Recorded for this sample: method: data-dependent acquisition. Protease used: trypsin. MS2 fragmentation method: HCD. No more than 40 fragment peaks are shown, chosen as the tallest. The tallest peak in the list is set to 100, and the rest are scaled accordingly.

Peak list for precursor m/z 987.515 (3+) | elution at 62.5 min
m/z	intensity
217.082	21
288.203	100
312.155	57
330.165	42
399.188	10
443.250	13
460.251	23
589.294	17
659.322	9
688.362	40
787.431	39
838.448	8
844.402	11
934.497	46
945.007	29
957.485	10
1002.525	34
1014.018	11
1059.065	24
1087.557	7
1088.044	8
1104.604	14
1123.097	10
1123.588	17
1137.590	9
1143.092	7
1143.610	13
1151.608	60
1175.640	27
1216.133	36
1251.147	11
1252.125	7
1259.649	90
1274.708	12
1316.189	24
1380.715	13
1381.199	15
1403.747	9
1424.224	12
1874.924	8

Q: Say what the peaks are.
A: 288.203: y(2) +LR; 460.251: y(4) +GD; 589.294: y(5) +E; 688.362: y(6) +V; 787.431: y(7) +V; 934.497: y(8) +F; 1104.604: y(9) +K(+42.01); 1175.640: y(10) +A; 1274.708: y(11) +V; 1403.747: y(12) +E; 945.007: y(16) 2+; 1002.525: y(17) 2+ +D; 1059.065: y(18) 2+ +I; 1123.097: y(19) 2+ +Q; 1151.608: y(20) 2+ +G; 1216.133: y(21) 2+ +E; 1259.649: y(22) 2+ +S; 1316.189: y(23) 2+ +L; 1380.715: y(24) 2+ +E; 1424.224: y(25) 2+ +S; 330.165: b(3) +ISE; 443.250: b(4) +L; 659.322: b(6) +SE; 844.402: b(8) +GQ; 957.485: b(9) +I; 1014.018: b(18) 2+; 1087.557: b(19) 2+ +F; 1251.147: b(22) 2+ +VVE; 1143.092: y(20)-NH3 2+; 312.155: b(3)-H2O; 217.082: internal SE

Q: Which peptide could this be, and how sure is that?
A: ISELSEGQIDTLRDEVAK(+42.01)FVVEGDLR (90%)

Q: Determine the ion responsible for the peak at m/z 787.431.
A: m/z 787.431 = y(7); the last 7 residues (VVEGDLR), charge 1+.

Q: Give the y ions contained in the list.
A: y2, y4, y5, y6, y7, y8, y9, y10, y11, y12, y16, y17, y18, y19, y20, y21, y22, y23, y24 and y25.